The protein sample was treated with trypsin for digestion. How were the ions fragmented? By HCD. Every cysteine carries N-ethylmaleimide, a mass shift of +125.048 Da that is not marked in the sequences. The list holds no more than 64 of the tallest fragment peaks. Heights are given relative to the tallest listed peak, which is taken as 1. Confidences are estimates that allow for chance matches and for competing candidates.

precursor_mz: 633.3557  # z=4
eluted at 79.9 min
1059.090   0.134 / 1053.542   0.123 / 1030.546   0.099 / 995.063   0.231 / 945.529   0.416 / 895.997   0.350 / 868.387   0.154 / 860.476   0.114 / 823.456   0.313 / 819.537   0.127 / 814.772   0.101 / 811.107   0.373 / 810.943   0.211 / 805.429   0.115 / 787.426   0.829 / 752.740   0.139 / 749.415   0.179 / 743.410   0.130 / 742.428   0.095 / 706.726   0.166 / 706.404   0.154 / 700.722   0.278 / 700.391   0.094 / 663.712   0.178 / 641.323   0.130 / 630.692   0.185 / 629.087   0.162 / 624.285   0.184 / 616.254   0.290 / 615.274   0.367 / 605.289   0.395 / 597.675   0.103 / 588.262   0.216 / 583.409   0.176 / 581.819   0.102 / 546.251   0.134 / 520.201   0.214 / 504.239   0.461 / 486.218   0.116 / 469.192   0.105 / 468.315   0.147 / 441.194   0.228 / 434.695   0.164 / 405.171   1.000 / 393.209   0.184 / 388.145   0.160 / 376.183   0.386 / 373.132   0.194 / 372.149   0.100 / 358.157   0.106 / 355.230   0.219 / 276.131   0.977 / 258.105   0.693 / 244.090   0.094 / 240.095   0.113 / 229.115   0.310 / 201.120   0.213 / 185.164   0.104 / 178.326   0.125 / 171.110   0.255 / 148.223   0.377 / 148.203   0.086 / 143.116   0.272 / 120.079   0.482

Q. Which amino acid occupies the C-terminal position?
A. Residue: lysine (K).

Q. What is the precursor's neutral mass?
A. 2529.394 Da, found by subtracting 1.00728 from the m/z and multiplying the difference by 4.

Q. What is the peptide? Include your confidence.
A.
1. VANEQVVAVHDVSSLYHVPLLLK, confident, 99%

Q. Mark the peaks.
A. y5 at 583.409 | y7 +HV at 819.537 | y13 2+ at 742.428 | y14 2+ +H at 810.943 | y15 2+ +V at 860.476 | y16 2+ +A at 895.997 | y16 3+ at 597.675 | y17 2+ +V at 945.529 | y17 3+ at 630.692 | y18 2+ +V at 995.063 | y18 3+ at 663.712 | y19 2+ +Q at 1059.090 | y19 3+ at 706.404 | y20 3+ +E at 749.415 | y21 3+ +N at 787.426 | y22 3+ +A at 811.107 | b2 +VA at 171.110 | b6 at 641.323 | b6-NH3 at 624.285 | a2 at 143.116 | prec-NH3 4+ at 629.087